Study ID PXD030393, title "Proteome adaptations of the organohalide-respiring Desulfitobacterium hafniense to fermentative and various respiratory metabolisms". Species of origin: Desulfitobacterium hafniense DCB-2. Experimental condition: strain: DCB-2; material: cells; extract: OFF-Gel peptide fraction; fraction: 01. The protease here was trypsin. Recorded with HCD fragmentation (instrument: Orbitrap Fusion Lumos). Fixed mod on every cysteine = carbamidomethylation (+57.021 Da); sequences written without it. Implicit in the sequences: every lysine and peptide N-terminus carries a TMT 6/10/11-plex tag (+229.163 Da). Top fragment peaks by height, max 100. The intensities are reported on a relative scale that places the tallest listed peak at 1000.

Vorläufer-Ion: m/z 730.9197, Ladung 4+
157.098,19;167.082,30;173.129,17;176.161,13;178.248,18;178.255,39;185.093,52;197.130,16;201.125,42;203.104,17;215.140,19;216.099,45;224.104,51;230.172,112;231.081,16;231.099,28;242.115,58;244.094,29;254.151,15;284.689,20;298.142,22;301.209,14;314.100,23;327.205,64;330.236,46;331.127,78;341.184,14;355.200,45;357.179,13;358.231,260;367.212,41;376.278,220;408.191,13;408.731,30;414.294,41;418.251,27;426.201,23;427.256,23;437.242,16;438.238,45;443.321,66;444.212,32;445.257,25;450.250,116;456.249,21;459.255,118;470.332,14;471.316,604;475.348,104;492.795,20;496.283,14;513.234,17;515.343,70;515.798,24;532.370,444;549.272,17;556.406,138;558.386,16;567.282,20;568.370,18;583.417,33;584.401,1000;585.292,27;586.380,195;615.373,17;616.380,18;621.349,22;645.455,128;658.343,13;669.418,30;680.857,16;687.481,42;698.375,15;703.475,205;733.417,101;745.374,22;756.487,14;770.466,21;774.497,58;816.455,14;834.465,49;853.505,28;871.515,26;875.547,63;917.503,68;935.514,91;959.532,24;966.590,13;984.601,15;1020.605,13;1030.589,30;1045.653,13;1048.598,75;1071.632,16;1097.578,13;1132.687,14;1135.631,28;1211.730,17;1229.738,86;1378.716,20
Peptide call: ALTAM(ox)TTLSQDISIPSGLTELGVK
Probability correct: 0.99
Precursor error: +8.6 ppm; Share of listed intensity explained: 41%; Cleavages seen: 19 of 23; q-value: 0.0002; From protein: Iron-containing alcohol dehydrogenase (Dhaf_0514, B8FUT5); Position in protein: 327-350; Protein's organism: Desulfitobacterium hafniense; Precursor neutral mass: 2919.650 Da
Annotated peaks:
m/z 532.370: y3
m/z 376.278: y1
m/z 586.380: b4
m/z 645.455: y4
m/z 230.172: whole tag
m/z 475.348: y2
m/z 733.417: b5
m/z 935.514: b7
m/z 1229.738: y10
m/z 331.127: SQD internal
m/z 1048.598: b8
m/z 515.343: b3
m/z 917.503: b7-H2O
m/z 875.547: y6
m/z 242.115: PSG internal
m/z 774.497: y5
m/z 224.104: PSG-H2O internal
m/z 834.465: b6
m/z 355.200: IPSG internal
m/z 414.294: b2
m/z 444.212: LSQD internal
m/z 1030.589: b8-H2O
m/z 669.418: b5-CH4SO
m/z 1135.631: b9
m/z 585.292: PSGLTE internal
m/z 871.515: b7-CH4SO
m/z 770.466: b6-CH4SO
m/z 456.249: PSGLT internal
m/z 1378.716: b11
m/z 568.370: b4-H2O
m/z 1211.730: y10-H2O
m/z 615.373: y10 2+
m/z 558.386: a4
m/z 1071.632: b9-CH4SO
m/z 984.601: b8-CH4SO
m/z 756.487: y5-H2O
m/z 301.209: b1
m/z 816.455: b6-H2O
m/z 1132.687: y9
m/z 1045.653: y8
m/z 1020.605: a8
m/z 357.179: QDI internal